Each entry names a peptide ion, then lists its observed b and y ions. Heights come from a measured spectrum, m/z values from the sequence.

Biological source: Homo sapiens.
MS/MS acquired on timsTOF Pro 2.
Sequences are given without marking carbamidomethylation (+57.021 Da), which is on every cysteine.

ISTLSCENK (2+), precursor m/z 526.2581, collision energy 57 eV
201.123   9.4 = b2 / 261.156   62.6 = y2 / 302.171   16.7 = b3 / 390.198   12.4 = y3 / 502.287   36.9 = b5
550.229   90.1 = y4 / 637.261   100.0 = y5 / 750.345   3.9 = y6 / 851.393   36.1 = y7 / 905.403   24.5 = b8
938.425   82.0 = y8

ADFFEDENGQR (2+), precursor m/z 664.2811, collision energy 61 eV
175.119   4.6 = y1 / 334.140   26.3 = b3 / 360.199   22.7 = y3 / 474.242   37.6 = y4 / 603.284   28.9 = y5
610.251   19.1 = b5 / 718.311   96.4 = y6 / 847.354   100.0 = y7 / 994.422   53.6 = y8

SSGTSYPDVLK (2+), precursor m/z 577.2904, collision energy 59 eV
175.071   6.6 = b2 / 260.197   28.2 = y2 / 333.140   10.2 = b4 / 359.265   30.3 = y3 / 420.173   3.4 = b5
474.292   20.3 = y4 / 571.345   100.0 = y5 / 583.236   5.1 = b6 / 734.408   24.6 = y6 / 795.316   6.2 = b8
821.440   17.6 = y7 / 922.488   10.3 = y8 / 979.509   14.8 = y9 / 1066.542   7.4 = y10

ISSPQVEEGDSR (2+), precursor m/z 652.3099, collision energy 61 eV
175.119   52.4 = y1 / 434.199   53.4 = y4 / 513.267   46.6 = b5 / 563.242   39.8 = y5 / 692.285   68.0 = y6
791.353   100.0 = y7 / 919.412   46.6 = y8 / 1016.464   35.0 = y9 / 1103.496   38.8 = y10 / 1190.528   9.7 = y11

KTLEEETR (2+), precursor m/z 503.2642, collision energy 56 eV
175.119   100.0 = y1 / 276.167   100.0 = y2 / 343.234   97.0 = b3 / 405.209   100.0 = y3 / 472.277   80.3 = b4
534.252   75.8 = y4 / 601.319   40.9 = b5 / 663.294   89.4 = y5 / 730.362   15.1 = b6 / 877.426   30.3 = y7

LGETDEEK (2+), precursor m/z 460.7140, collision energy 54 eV
276.155   55.6 = y2 / 405.198   62.0 = y3 / 520.225   69.0 = y4 / 621.273   100.0 = y5 / 750.315   30.3 = y6
807.337   30.3 = y7

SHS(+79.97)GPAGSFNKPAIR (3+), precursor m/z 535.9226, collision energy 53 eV
175.119   24.5 = y1 / 225.098   21.9 = b2 / 359.240   19.1 = y3 / 392.097   22.3 = b3 / 423.253   25.9 = y7^2
449.118   30.2 = b4 / 456.293   100.0 = y4 / 495.280   7.6 = y9^2 / 584.388   36.0 = y5 / 617.208   21.6 = b6
624.264   9.4 = b12^2 / 674.229   20.5 = b7 / 698.431   16.2 = y6 / 761.261   24.5 = b8 / 845.499   10.4 = y7
932.531   16.2 = y8 / 989.553   30.2 = y9 / 1060.590   14.7 = y10

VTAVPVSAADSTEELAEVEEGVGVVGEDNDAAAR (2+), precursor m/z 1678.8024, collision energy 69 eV
388.230   100.0 = y4 / 617.300   54.8 = y6 / 725.419   35.6 = b8 / 861.370   65.8 = y8 / 918.391   76.7 = y9
1017.460   12.3 = y10 / 1116.528   37.0 = y11 / 1173.549   54.8 = y12 / 1228.606   89.1 = b13 / 1670.812   38.4 = b17
1815.836   42.5 = y18 / 1999.957   53.4 = y20